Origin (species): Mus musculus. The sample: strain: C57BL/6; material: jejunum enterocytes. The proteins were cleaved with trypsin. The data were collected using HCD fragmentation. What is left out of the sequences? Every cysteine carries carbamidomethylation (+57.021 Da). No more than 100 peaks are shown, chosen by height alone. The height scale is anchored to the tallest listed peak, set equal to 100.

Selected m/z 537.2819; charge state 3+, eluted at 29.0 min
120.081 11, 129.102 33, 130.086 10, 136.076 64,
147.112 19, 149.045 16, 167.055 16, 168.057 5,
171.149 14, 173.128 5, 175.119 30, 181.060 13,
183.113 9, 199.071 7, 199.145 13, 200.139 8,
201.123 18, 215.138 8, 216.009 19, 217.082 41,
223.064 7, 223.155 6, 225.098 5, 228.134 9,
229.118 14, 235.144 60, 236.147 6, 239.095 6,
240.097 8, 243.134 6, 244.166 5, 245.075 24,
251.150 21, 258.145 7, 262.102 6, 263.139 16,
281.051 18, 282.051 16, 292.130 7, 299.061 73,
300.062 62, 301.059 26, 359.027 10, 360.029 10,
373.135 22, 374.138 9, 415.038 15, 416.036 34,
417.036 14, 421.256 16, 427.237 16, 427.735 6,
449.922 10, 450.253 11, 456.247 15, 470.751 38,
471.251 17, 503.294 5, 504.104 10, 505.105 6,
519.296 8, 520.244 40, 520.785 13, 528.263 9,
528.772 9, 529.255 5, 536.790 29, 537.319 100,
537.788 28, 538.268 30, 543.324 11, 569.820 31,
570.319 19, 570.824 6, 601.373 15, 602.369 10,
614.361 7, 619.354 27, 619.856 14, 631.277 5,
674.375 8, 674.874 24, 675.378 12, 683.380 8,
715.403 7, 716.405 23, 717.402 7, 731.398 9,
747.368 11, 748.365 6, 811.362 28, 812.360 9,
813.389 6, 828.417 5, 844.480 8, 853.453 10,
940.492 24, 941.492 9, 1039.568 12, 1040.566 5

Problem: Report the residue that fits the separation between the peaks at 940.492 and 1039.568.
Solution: The observed gap, 99.076, agrees with the residue mass of valine (V), 99.068.

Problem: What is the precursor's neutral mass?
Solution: With 1.00728 as the proton mass, (m/z − 1.00728) × 3 = 1608.824 Da.

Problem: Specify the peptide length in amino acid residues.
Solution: It has 14 residues.

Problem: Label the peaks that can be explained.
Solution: 175.119 = y(1); 601.373 = y(5); 716.405 = y(6); 853.453 = y(7); 427.237 = y(7)²⁺; 940.492 = y(8); 470.751 = y(8)²⁺; 1039.568 = y(9); 569.820 = y(10)²⁺; 619.354 = y(11)²⁺; 683.380 = y(12)²⁺; 245.075 = b(2); 373.135 = b(3); 200.139 = y(3)-NH3²⁺; 674.375 = y(12)-H2O²⁺; 674.874 = y(12)-NH3²⁺; 217.082 = a(2); 456.247 = int EQVV; 374.138 = b(3) isotope; 427.735 = y(7)²⁺ isotope; 471.251 = y(8)²⁺ isotope; 570.319 = y(10)²⁺ isotope; 570.824 = y(10)²⁺ 2nd isotope; 619.856 = y(11)²⁺ isotope; 675.378 = y(12)-NH3²⁺ isotope; 717.402 = y(6) isotope; 941.492 = y(8) isotope; 1040.566 = y(9) isotope

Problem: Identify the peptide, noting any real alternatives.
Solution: DEQVVVSHDANLKR (secure, 99%)

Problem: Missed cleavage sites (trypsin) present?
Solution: Missed cleavage count: 1; located after K13.

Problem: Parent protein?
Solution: Lysophospholipase D GDPD1 (Gdpd1, Q9CRY7), residues 80 to 93.

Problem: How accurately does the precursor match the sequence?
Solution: From the calculated m/z, 537.2813, an error of +1.2 ppm follows.

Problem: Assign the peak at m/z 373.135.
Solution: m/z 373.135: b(3), the first 3 residues (DEQ), charge 1+.